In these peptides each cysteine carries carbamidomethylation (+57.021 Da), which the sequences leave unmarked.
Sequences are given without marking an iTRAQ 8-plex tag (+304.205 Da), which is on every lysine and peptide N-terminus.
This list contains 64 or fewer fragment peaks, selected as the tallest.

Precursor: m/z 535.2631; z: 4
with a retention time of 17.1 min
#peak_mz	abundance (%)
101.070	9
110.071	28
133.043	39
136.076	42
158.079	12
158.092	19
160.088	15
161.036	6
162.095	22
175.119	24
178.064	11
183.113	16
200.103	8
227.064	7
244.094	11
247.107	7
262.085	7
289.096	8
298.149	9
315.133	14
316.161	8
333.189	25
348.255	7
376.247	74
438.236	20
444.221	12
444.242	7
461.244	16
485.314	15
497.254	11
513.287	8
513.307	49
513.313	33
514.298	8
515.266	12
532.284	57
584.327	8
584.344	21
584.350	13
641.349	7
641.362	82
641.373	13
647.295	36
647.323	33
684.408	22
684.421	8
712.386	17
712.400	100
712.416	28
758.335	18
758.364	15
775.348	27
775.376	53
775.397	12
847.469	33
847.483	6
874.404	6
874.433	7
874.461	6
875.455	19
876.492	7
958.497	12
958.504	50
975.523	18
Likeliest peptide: AHAGAYTCQVQDAQGTR
Assignment confidence: 0.99
Alternative assignments: none
Theoretical neutral mass: 2137.0278 Da; Intensity explained: 68%; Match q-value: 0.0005; Source protein: Sialic acid binding Ig like lectin 1 (SIGLEC1, A0ABI7YHE5); Position in protein: 1358-1374; Protein's organism: Felis catus; Measured neutral mass: 2137.023 Da; Order taken from the database: T7-Q9, G15-T16
Peaks accounted for:
ion	m/z
Imm-Q	101.070
Imm-H	110.071
Imm-C(cam)	133.043
Imm-Y	136.076
y1-NH3	158.092
y1	175.119
int AQ	200.103
int QD	244.094
int TC	262.085
int CQ	289.096
y3-NH3	316.161
y3	333.189
a1	348.255
b1	376.247
b6(2+)	438.236
y4-NH3	444.221
y4	461.244
a2	485.314
b2	513.307
y5-NH3	515.266
y5	532.284
b3	584.344
b4	641.362
y6	647.323
a5	684.408
b5	712.400
y7-NH3	758.335
y7	775.376
a6	847.469
y8	874.433
b6	875.455
b7-H2O	958.504

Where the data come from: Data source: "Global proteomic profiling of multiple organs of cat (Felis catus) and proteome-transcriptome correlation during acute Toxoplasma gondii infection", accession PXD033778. The sample was sourced from Felis catus. Sample details: time: 7 days post-infection. Protease used: trypsin. Run on TripleTOF 5600.